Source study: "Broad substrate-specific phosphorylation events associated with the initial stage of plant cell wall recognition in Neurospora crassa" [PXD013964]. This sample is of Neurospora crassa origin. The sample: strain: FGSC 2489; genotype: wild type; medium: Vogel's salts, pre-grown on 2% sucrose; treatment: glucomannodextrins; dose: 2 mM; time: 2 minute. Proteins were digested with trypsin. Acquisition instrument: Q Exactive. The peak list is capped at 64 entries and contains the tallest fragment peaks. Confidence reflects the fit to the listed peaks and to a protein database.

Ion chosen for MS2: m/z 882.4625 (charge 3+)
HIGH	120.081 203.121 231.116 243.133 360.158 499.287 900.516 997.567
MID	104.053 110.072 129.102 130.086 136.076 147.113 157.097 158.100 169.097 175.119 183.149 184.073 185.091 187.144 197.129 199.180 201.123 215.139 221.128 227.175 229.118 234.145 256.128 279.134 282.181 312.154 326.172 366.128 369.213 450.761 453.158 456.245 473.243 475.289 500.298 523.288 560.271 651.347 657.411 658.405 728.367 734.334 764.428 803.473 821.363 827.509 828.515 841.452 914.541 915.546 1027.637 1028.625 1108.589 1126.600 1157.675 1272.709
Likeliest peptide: MVEISPALSSYDIIEPPSLQQLSK (0.99)
Mods: none
Elemental formula: C118H193N27O39S
Precursor mass error: -0.5 ppm
Matched intensity: 66%
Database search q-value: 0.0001
From protein: NADH-ubiquinone oxidoreductase 78 kDa subunit, mitochondrial (nuo78, P24918)
Organism: Neurospora crassa
Fragment ions:
- y1 +K, 147.113
- y2 +S, 234.145
- y4 +QL, 475.289
- y8, 900.516
- y8^2, 450.761
- y9 +P, 997.567
- y9^2, 499.287
- b2 +MV, 231.116
- b3 +E, 360.158
- b4 +I, 473.243
- b5 +S, 560.271
- b7 +PA, 728.367
- b8 +L, 841.452
- y1-H2O, 129.102
- y1-NH3, 130.086
- a2, 203.121
- internal-SP-CO, 157.097
- internal-PA, 169.097
- internal-SP, 185.091
- internal-II-CO, 199.180
- internal-IS, 201.123
- internal-EI-CO, 215.139
- internal-II, 227.175
- internal-VE, 229.118
- internal-EI, 243.133
- internal-SPA, 256.128
- internal-PAL, 282.181
- internal-SYD, 366.128
- internal-ISPA, 369.213
- internal-PALSS, 456.245
- internal-PPSLQ, 523.288
- internal-PPSLQQ, 651.347
- immonium M, 104.053
- immonium Y, 136.076